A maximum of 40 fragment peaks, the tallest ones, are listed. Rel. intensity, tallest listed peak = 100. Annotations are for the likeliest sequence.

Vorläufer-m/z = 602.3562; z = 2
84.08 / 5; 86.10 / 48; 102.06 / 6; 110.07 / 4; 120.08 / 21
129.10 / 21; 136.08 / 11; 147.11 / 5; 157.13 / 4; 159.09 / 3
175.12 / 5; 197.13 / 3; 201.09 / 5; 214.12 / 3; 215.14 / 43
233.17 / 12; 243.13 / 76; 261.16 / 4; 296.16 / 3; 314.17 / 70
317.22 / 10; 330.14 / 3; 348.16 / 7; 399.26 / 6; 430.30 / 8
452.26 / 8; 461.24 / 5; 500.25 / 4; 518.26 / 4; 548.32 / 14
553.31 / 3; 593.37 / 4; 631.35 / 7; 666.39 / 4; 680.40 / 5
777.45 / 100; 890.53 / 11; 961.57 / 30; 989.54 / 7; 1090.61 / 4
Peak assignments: imm(K-NH3) (84.08); imm(L/I) (86.10); imm(E) (102.06); y1-H2O (129.10); imm(Y) (136.08); y1 (147.11); EA internal (201.09); a2 (215.14); b2 (243.13); b3-H2O (296.16); b3 (314.17); y3 (317.22); PSY-H2O internal (330.14); PSY internal (348.16); y4 (430.30); PSYLG internal (518.26); y5 (593.37); PSYLGL internal (631.35); y6 (680.40); y7 (777.45); y8 (890.53); y9 (961.57); y10 (1090.61)
Rank 1: LEALPSYLGLK (confidence 0.90)
Mods: none; Molecular formula: C57H94N12O16; Backbone bonds with an ion: 9 of 10; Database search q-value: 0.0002; Cleavage: one end was not made by the enzyme; Residues the ladder does not order: G9-L10

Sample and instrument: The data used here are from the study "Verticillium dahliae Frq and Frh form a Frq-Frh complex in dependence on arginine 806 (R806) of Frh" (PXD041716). Source species: Verticillium dahliae JR2. Sample details: strain: JR2; material: mycelium; medium: simulated xylem medium; time: 2 days; extract: GFP pull-down eluate. Proteolysis: trypsin. The data come from Q Exactive HF. Peaks come from MaxQuant's processed lists, in which most multiply charged fragments are given as 1+.